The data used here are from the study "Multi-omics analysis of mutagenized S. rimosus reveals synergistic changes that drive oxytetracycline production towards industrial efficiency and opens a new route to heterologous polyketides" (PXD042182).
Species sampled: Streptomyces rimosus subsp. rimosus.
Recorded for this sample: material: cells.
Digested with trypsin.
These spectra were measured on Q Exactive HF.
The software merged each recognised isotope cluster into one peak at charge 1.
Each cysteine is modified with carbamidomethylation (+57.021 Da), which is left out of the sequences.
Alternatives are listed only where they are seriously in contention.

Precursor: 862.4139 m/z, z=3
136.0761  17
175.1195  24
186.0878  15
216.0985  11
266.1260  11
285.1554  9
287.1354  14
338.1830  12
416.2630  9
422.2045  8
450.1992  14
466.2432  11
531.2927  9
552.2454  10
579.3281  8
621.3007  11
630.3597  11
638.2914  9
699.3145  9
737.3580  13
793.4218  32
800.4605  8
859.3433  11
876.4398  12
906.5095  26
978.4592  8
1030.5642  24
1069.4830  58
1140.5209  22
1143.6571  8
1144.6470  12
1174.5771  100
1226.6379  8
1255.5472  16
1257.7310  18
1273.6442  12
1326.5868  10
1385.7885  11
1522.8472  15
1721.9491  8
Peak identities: 136.0761 [imm(Y)], 175.1195 [y1], 186.0878 [internal GGA], 285.1554 [internal VGGA], 416.2630 [y3], 531.2927 [y4], 630.3597 [y5], 638.2914 [b6], 737.3580 [b7], 793.4218 [y6], 906.5095 [y7]
Proposed peptide: HTGDNLVGGAGQGGDDEVIYVDLQR - very likely
Chemical formula: C108H169N33O41 | Monoisotopic mass: 2584.2154 Da | Matched intensity: 26% | Cleavages seen: 8 of 24 | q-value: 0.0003 | From protein: Stress response protein SCP2 (yceC1, A0ABY3YVC0) | Location: 79-103 | Protein's organism: Streptomyces rimosus | Precursor neutral mass: 2584.220 Da